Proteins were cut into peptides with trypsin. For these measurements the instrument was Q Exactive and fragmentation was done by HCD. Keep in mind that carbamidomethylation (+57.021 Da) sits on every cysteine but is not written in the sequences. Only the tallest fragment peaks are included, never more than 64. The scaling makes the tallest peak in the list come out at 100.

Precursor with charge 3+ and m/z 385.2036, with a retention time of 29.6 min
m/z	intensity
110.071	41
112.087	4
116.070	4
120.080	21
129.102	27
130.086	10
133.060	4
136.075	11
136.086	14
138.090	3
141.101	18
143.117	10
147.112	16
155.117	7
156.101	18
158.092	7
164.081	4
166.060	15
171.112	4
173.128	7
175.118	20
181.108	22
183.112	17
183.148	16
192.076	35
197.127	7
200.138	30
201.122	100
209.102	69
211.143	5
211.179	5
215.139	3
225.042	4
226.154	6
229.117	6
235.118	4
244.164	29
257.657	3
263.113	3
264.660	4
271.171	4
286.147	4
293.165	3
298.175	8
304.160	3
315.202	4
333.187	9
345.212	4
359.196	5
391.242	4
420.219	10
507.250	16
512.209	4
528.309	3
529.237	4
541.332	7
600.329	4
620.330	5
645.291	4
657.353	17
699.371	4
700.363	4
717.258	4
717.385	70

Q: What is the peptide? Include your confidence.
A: DIAHPISSGTR
Match probability: 99%
Not ruled out: n/a

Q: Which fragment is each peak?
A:
ion	m/z
y1	175.12
y3	333.19
y4	420.22
y5	507.25
y6	620.33
y7	717.39
y7^2+	359.20
b2	229.12
y1-NH3	158.09
y7-H2O	699.37
y7-NH3	700.36
a2	201.12
internal-PIS	298.18
imm(H)	110.07
imm(R-NH3)	112.09

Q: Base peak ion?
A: m/z 201.122 is a2: the first 2 residues (DI), charge 1+, minus CO.

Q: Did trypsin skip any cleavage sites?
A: No.

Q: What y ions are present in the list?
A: y1, y3, y4, y5, y6 and y7.